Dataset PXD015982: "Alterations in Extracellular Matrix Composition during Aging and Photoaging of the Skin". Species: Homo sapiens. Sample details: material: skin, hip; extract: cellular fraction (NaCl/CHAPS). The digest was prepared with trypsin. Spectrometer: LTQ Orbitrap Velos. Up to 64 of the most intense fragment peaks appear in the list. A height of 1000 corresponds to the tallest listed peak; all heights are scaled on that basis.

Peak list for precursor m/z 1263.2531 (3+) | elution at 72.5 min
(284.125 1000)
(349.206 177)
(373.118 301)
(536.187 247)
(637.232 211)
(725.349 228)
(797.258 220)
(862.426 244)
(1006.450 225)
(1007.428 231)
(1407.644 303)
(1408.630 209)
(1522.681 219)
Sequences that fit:
1. C[Carbamidomethyl]PDYTC[Carbamidomethyl]PITFSSPADITILLDGSASVGSHNFDTTK - highly likely
Modifications: carbamidomethylation on C1 and carbamidomethylation on C6 | Theoretical neutral mass: 3786.7393 Da | Error: -0.5 ppm | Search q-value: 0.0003 | Species: Homo sapiens | Residues the ladder does not order: C1-D3, P7-L20, G22-V26, G27-H29, N30-D32, T33-K35
Assignments: 284.13 is PAD internal, 349.21 is y3, 373.12 is b3, 536.19 is b4, 637.23 is b5, 725.35 is y6, 797.26 is b6, 1006.45 is y9, 1407.64 is y14, 1522.68 is y15